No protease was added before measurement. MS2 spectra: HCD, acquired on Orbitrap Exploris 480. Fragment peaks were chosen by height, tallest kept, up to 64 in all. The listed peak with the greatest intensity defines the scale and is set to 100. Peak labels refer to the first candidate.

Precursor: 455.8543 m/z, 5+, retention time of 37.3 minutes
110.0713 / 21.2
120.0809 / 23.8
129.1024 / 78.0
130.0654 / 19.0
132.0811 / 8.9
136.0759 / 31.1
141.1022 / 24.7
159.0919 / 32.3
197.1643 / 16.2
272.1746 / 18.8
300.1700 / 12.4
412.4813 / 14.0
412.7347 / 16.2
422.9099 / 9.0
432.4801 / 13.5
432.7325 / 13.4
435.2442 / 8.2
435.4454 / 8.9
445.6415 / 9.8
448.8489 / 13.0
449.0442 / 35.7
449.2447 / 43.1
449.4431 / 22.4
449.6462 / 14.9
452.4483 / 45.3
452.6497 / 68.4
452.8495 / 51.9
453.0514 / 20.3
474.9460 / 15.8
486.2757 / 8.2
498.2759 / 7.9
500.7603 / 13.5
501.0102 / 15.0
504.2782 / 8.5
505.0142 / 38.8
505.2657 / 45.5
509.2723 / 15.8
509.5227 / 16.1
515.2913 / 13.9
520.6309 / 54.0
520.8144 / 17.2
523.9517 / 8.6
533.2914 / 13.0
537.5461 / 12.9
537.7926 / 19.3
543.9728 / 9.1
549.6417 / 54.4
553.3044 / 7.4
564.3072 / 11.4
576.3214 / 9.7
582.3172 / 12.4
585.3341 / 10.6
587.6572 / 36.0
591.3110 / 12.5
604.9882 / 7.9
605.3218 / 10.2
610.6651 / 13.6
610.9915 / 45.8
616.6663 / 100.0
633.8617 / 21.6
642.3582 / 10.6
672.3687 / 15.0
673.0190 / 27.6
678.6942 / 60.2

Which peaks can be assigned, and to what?
y4 (504.2782); y6 (672.3687); y9(2+) (520.8144); y10(2+) (585.3341); y11(2+) (633.8617); y11(3+) (422.9099); y12(3+) (474.9460); y13(3+) (520.6309); y14(3+) (549.6417); y15(3+) (587.6572); y16(3+) (616.6663); y17(3+) (678.6942); b8(2+) (505.2657); b4-NH3 (498.2759); parent-NH3(5+) (452.4483); immonium H (110.0713); immonium W (159.0919); parent-NH3(5+) isotope (452.6497); parent-NH3(5+) 2nd isotope (452.8495); parent-NH3(5+) 3rd isotope (453.0514)

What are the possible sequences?
KLWSNSHRPELVRPALERS
Confidence in the match: confident

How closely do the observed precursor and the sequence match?
The calculated m/z comes out at 455.8542, for an error of +0.3 ppm.

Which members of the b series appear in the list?
b8.

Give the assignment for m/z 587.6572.
m/z 587.6572 is assigned as y15(3+), that is, the last 15 residues (NSHRPELVRPALERS), charge 3+.

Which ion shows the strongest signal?
Assignment for m/z 616.6663: y16(3+), i.e. the last 16 residues (SNSHRPELVRPALERS), charge 3+.